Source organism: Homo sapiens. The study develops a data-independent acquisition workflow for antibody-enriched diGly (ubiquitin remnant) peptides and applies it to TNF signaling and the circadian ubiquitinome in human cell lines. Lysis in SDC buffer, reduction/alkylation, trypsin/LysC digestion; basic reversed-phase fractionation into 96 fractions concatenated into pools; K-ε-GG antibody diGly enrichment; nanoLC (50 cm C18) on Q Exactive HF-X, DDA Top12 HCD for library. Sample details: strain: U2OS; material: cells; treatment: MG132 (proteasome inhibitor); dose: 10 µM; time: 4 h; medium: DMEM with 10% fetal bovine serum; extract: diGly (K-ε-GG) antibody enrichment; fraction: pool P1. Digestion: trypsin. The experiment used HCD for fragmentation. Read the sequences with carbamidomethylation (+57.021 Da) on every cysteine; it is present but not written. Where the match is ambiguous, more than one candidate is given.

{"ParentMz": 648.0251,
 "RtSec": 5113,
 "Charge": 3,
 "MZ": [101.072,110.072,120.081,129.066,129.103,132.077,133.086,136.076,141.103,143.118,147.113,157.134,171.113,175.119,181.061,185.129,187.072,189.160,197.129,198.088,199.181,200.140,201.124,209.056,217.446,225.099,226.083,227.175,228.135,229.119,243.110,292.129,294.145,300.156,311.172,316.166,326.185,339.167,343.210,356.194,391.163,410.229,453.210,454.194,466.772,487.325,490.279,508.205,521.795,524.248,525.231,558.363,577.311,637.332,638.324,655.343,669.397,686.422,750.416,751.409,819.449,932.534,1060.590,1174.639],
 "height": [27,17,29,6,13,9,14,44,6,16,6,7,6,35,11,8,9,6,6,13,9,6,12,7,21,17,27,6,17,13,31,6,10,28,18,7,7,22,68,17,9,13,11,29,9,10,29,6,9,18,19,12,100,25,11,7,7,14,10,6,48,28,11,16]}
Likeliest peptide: QNLDALLNQLK(+114.04)SFPAR (very high)
Mods: a diglycine remnant of ubiquitin on K11; Theoretical neutral mass: 1941.0432 Da; Precursor error: +5.3 ppm; Backbone bonds with an ion: 11 of 15; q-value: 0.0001; Source protein: Cytoplasmic dynein 1 heavy chain 1 (DYNC1H1, Q14204); Species: Homo sapiens
Fragment assignments: 101.072 -> a1, 120.081 -> immonium F, 157.134 -> AL-CO internal, 175.119 -> y1, 185.129 -> AL internal, 187.072 -> DA internal, 199.181 -> LL-CO internal, 200.140 -> NL-CO internal, 201.124 -> LD-CO internal, 225.099 -> b2-H2O, 226.083 -> b2-NH3, 227.175 -> LL internal, 228.135 -> NL internal, 229.119 -> LD internal, 243.110 -> b2, 300.156 -> LDA internal, 316.166 -> FPA internal, 326.185 -> y3-NH3, 339.167 -> b3-NH3, 343.210 -> y3, 356.194 -> b3, 410.229 -> y6++, 453.210 -> b4-H2O, 454.194 -> b4-NH3, 466.772 -> y7++, 490.279 -> y4, 521.795 -> y8-H2O++, 524.248 -> b5-H2O, 525.231 -> b5-NH3, 577.311 -> y5, 637.332 -> b6-H2O, 655.343 -> b6, 750.416 -> b7-H2O, 819.449 -> y6, 932.534 -> y7, 1060.590 -> y8, 1174.639 -> y9